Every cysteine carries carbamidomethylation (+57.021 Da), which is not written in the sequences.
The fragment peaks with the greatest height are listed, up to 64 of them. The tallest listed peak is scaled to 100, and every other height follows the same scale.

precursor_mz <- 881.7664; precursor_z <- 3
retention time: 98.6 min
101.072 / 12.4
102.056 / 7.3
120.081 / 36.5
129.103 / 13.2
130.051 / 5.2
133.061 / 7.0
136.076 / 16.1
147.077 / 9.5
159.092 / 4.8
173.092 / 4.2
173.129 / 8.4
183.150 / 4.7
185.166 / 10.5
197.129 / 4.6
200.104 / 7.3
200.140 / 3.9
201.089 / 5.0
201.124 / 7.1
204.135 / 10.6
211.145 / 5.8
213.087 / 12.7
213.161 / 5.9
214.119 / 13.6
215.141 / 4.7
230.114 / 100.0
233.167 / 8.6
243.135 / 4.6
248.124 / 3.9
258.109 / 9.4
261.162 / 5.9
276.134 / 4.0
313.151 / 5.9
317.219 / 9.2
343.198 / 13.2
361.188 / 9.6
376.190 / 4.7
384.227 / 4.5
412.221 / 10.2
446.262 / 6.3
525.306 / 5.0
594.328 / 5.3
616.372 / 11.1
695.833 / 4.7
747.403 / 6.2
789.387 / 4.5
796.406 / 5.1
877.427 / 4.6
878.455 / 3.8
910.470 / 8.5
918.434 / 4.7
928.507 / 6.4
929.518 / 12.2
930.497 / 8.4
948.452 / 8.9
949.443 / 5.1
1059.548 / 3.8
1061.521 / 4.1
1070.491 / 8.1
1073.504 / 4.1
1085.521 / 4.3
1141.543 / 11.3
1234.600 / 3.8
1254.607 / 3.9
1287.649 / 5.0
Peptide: IFSGTANEQLAQEIACYMGLELGK, probability 0.99
Error: +2.0 ppm; Bond coverage: 12 of 23; Measured neutral mass: 2642.277 Da; Order taken from the database: I1-F2, S3-Q9, A11-E13, G19-L20, G23-K24
Assignments:
| m/z | ion |
|---|---|
| 204.135 | y2 |
| 317.219 | y3 |
| 446.262 | y4 |
| 616.372 | y6 |
| 747.403 | y7 |
| 910.470 | y8 |
| 1070.491 | y9 |
| 1141.543 | y10 |
| 1254.607 | y11 |
| 261.162 | b2 |
| 948.452 | b9 |
| 1061.521 | b10 |
| 129.103 | y1-H2O |
| 233.167 | a2 |
| 230.114 | internal GTA |
| 101.072 | immonium Q |
| 102.056 | immonium E |
| 120.081 | immonium F |
| 136.076 | immonium Y |

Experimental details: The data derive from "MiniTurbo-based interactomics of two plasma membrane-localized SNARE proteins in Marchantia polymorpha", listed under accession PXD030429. Sample: Marchantia polymorpha. The study sets up miniTurbo-based proximity biotin labelling in the liverwort Marchantia polymorpha, using the plasma membrane SNARE proteins MpSYP12A and MpSYP13B as baits. Streptavidin pulldowns are compared with a Myc co-immunoprecipitation approach to identify candidate interactors of each SNARE. The proteins were cleaved with trypsin. Fragmentation: HCD; instrument: Q Exactive.